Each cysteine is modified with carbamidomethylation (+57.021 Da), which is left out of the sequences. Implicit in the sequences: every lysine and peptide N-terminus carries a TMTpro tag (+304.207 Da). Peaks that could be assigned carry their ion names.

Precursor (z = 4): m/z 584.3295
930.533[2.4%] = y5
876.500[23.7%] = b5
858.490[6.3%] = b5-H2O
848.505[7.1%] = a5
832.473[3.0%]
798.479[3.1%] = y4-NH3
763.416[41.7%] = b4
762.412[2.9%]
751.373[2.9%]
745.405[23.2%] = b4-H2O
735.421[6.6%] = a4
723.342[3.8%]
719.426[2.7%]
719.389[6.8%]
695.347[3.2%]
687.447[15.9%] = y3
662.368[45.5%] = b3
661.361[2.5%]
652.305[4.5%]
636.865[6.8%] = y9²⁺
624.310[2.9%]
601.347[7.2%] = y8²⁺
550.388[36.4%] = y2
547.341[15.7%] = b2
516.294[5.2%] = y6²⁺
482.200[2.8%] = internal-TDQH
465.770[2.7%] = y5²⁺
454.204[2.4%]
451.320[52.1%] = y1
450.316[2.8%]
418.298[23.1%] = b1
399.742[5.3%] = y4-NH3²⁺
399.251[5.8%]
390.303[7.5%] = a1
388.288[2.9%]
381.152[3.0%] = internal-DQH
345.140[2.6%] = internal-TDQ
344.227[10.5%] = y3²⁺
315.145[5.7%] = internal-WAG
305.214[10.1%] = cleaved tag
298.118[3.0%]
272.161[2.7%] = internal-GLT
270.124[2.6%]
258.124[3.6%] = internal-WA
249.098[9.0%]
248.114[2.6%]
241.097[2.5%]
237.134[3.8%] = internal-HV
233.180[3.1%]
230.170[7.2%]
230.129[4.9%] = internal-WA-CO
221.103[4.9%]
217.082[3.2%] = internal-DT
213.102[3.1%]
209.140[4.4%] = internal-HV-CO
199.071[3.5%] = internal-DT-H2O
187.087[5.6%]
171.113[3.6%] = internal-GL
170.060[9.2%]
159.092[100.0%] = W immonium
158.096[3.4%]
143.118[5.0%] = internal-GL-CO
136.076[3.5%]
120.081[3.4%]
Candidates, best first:
1. LEDTLWAGLTDQHVK | firm, 99%
Mods: only the fixed ones
Bonds covered: 12 of 14
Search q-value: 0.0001
Protein: 3-ketoacyl-CoA thiolase, mitochondrial (Acaa2, P13437)
Location: 144-158
Species: Rattus norvegicus
Neutral mass: 2333.289 Da

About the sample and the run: Source organism: Rattus norvegicus. Protease used: trypsin. Instrument = Q Exactive HF; fragmentation = HCD.